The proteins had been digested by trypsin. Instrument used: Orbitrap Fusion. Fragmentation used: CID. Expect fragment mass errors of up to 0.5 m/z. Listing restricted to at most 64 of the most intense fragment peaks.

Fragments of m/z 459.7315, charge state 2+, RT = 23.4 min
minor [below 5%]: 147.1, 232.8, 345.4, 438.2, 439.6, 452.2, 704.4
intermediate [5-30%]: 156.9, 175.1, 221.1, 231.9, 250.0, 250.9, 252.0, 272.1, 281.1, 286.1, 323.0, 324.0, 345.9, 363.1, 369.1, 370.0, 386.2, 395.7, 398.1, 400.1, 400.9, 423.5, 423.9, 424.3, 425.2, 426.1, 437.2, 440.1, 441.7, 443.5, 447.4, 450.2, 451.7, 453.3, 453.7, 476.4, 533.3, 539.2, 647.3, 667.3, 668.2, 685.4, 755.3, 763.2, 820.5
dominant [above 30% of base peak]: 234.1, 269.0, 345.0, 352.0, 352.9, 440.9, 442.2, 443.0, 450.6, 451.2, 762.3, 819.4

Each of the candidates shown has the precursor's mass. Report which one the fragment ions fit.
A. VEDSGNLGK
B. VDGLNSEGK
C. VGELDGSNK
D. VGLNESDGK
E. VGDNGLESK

Choice E, VGDNGLESK. Matched b and y ions per candidate: 3 for A, 7 for B, 5 for C, 4 for D and 14 for E.

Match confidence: 99%
Annotated peaks:
| m/z | ion |
|---|---|
| 451.2 | p-H2O^2+ |
| 819.4 | y8 |
| 762.3 | y7 |
| 234.1 | y2 |
| 425.2 | b5-H2O |
| 363.1 | y3 |
| 647.3 | y6 |
| 820.5 | y8 M+1 |
| 369.1 | b4-NH3 |
| 533.3 | y5 |
| 685.4 | b7 |
| 386.2 | b4 |
| 763.2 | y7 M+1 |
| 668.2 | b7-NH3 |
| 272.1 | b3 |
| 156.9 | b2 |
| 755.3 | b8-NH3 |
| 539.2 | b6-NH3 |
| 667.3 | b7-H2O |
| 147.1 | y1 |